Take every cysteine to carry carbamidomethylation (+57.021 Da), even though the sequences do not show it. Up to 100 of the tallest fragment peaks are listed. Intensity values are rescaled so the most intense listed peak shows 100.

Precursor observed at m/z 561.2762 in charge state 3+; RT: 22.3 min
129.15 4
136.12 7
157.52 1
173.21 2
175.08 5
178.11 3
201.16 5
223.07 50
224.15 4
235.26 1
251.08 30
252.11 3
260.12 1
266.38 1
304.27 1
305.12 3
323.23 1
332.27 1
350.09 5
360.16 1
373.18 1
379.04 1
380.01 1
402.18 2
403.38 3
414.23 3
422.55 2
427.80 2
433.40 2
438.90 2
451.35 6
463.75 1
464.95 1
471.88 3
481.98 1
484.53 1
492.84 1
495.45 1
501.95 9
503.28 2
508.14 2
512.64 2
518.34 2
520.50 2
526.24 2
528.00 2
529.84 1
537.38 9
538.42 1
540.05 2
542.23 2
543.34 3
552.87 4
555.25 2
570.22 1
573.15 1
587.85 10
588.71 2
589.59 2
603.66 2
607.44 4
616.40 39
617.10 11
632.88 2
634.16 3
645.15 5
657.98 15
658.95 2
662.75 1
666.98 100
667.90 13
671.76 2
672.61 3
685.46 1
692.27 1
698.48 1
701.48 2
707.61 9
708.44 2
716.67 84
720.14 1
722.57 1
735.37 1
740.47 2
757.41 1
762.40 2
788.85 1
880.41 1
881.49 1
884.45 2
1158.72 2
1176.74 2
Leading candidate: SYVTGTATGSPEEARR
Match confidence: firm
Could also be: nothing close
Precursor error: +0.0 ppm
Bond coverage: 7 of 15
Species: Methylorubrum extorquens
Measured neutral mass: 1680.807 Da
Order not shown by the fragments: S1-Y2, T8-R15
Fragment assignments:
  175.08 y1
  501.95 y9(2+)
  537.38 y10(2+)
  587.85 y11(2+)
  616.40 y12(2+)
  666.98 y13(2+)
  716.67 y14(2+)
  251.08 b2
  350.09 b3
  740.47 y6-17
  607.44 y12-18(2+)
  657.98 y13-18(2+)
  707.61 y14-18(2+)
  223.07 a2
  136.12 imm. Y

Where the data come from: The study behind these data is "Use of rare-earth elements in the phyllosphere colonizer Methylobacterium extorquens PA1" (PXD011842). The material is from Methylorubrum extorquens PA1. The sample: strain: PA1; material: bacterial cells; setting: in planta (Arabidopsis thaliana phyllosphere). The proteins were cleaved with trypsin. The mass spectrometer used was Orbitrap Fusion, with HCD as the fragmentation method. Fragments were measured at unit resolution, so match them within 0.5 m/z.